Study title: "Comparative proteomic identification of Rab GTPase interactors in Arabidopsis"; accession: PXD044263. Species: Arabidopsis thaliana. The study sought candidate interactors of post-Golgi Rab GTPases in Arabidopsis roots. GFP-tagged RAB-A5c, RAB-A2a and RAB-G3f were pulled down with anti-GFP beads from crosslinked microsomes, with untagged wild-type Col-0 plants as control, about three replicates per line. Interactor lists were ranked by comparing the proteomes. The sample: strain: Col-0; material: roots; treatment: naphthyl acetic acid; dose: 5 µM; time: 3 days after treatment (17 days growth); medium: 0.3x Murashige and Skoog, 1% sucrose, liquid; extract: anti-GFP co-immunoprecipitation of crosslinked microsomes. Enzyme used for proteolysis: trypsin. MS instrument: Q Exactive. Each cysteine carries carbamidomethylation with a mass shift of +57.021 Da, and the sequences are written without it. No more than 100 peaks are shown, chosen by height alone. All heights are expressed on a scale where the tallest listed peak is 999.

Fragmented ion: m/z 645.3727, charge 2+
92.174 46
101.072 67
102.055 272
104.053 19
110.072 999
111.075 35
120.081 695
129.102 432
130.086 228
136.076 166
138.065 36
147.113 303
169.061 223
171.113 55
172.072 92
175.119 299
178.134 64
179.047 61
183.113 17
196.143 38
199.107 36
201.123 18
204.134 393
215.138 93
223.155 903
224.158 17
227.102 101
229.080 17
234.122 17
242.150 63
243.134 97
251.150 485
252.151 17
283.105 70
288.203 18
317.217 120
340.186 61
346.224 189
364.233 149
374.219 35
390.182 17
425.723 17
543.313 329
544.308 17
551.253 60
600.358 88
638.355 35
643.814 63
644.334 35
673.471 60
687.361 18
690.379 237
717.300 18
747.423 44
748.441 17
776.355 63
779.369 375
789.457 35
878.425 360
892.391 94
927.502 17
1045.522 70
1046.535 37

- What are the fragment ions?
  147.113 y1 +K, 204.134 y2 +G, 317.217 y3 +I, 543.313 y5 +PE, 690.379 y6 +F, 789.457 y7 +V, 251.150 b2 +HI, 364.233 b3 +I, 600.358 b5 +HV, 747.423 b6 +F, 374.219 b6++, 129.102 y1-H2O, 130.086 y1-NH3, 346.224 b3-H2O, 223.155 a2, 171.113 int(IG), 199.107 int(PE-CO), 215.138 int(EI-CO), 227.102 int(PE), 243.134 int(EI), 340.186 int(PEI), 102.055 imm E, 110.072 imm H, 120.081 imm F, 111.075 imm H isotope, 224.158 a2 isotope, 252.151 b2 isotope

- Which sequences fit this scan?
  HIIHVFPEIGK (99%)

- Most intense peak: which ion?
  The signal at m/z 110.072 corresponds to imm H, namely the immonium ion of histidine.

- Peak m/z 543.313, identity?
  The peak at m/z 543.313 is assigned to y5, which represents the last 5 residues (PEIGK), charge 1+.